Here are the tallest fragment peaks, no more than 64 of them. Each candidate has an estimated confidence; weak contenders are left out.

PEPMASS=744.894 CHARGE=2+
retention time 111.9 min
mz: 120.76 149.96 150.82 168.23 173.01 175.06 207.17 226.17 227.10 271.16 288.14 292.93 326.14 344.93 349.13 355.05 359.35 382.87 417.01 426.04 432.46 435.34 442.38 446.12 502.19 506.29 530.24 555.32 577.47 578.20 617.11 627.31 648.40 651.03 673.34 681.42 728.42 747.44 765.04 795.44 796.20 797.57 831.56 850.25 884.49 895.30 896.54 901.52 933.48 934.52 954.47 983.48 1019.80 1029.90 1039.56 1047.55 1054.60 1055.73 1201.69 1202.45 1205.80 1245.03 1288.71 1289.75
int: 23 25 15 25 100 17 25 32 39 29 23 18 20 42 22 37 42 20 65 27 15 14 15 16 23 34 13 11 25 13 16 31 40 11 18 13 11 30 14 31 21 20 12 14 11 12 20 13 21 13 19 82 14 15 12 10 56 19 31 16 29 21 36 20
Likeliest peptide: TVSFASTFAAFLAR [high]
PTMs: none
Molecular formula: C70H105N17O19
Monoisotopic mass: 1487.7773 Da
Matched intensity: 38%
Bond coverage: 9 of 13
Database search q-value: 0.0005
Protein: transketolase (tktb, Q6PHI8)
Residues: 385-398
Protein's organism: Danio rerio
Identified fragments: 173.01 a2, 983.48 y9 or b10, 1054.60 y10, 359.35 y3, 648.40 y6, 1288.71 y12, 506.29 y4 or b5, 1201.69 y11, 795.44 y7, 577.47 y5, 288.14 b3, 1289.75 y12+i, 896.54 y8, 1055.73 y10+i, 175.06 y1, 435.34 b4, 884.49 a9

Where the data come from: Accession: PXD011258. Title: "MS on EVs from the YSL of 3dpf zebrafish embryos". Material from Danio rerio was analysed. Proteolysis: trypsin. Acquisition details: instrument LTQ Orbitrap, fragmentation HCD. Fragment m/z values are accurate only to about 0.5.